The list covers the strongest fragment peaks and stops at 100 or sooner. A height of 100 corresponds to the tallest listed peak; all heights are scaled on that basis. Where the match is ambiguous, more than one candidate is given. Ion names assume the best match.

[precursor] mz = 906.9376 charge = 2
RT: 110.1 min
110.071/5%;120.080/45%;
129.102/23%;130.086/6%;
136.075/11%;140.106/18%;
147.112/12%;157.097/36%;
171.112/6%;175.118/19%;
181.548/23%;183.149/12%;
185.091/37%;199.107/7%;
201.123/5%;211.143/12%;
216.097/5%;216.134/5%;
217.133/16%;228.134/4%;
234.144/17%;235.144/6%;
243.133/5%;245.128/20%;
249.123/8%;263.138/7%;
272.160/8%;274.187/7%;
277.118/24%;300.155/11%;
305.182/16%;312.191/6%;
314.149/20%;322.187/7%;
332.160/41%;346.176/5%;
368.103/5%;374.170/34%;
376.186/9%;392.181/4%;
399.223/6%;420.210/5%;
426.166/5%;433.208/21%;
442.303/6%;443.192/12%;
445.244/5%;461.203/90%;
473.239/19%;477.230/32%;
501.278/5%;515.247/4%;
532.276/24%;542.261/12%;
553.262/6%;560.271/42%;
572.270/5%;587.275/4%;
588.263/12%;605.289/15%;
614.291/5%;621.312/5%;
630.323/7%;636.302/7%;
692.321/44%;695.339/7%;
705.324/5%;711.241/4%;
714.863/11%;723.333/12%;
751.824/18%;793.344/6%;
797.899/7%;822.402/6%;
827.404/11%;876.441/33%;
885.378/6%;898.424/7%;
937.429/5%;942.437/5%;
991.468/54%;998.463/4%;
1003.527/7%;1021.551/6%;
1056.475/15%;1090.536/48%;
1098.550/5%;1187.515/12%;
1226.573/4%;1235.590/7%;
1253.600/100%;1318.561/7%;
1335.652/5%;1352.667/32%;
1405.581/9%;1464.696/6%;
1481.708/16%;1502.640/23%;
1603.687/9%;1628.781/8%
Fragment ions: y1 +K at 147.112; y2 +S at 234.144; y3 +A at 305.182; y4 +D at 420.210; y5 +G at 477.230; y6 +Q at 605.289; y7 +S at 692.321; y8 +K(+56.03) at 876.441; y9 +D at 991.468; y10 +V at 1090.536; y11 +Y at 1253.600; y12 +V at 1352.667; y13 +E at 1481.708; y14 +F at 1628.781; b2 +SP at 185.091; b3 +F at 332.160; b4 +E at 461.203; b5 +V at 560.271; b6 +Y at 723.333; b7 +V at 822.402; b8 +D at 937.429; y1-H2O at 129.102; y1-NH3 at 130.086; y2-H2O at 216.134; y6-H2O at 587.275; y6-NH3 at 588.263; y11-H2O at 1235.590; y12-NH3 at 1335.652; y13-NH3 at 1464.696; b3-H2O at 314.149; b4-H2O at 443.192; b5-H2O at 542.261; b6-H2O at 705.324; a2 at 157.097; a4 at 433.208; a5 at 532.276; a6 at 695.339; precursor-NH3++ at 898.424; SQ internal at 216.097; PF-CO internal at 217.133; VY-CO internal at 235.144; PF internal at 245.128; FE-CO internal at 249.123; VY internal at 263.138; K(+56.03)S internal at 272.160; FE internal at 277.118; DK(+56.03) internal at 300.155; PFE internal at 374.170; FEV internal at 376.186; EVY internal at 392.181; VDK(+56.03) internal at 399.223; PFEV internal at 473.239; DK(+56.03)SQ internal at 515.247; PFEVY internal at 636.302; imm. F at 120.080; imm. Y at 136.075
Rank 1: SPFEVYVDK(+56.03)SQGDASK (0.90)
Formula: C80H121N19O29
Precursor error: +1.6 ppm
Explained intensity: 75%
Bonds covered: 14 of 15
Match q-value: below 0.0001
Source protein: Filamin-A (FLNA, P21333)
Position in protein: 368-383
Organism: Homo sapiens

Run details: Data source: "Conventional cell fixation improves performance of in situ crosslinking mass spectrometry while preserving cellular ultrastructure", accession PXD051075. The study's record names Escherichia coli and Homo sapiens. Conditions of this sample: strain: A549; material: cells; treatment: no fixation; dose: 1 mM labeling reagent; time: 30 min labeling; medium: Ham's F-12K with 10% FBS. The proteins were cleaved with trypsin. Acquisition: HCD on Orbitrap Eclipse.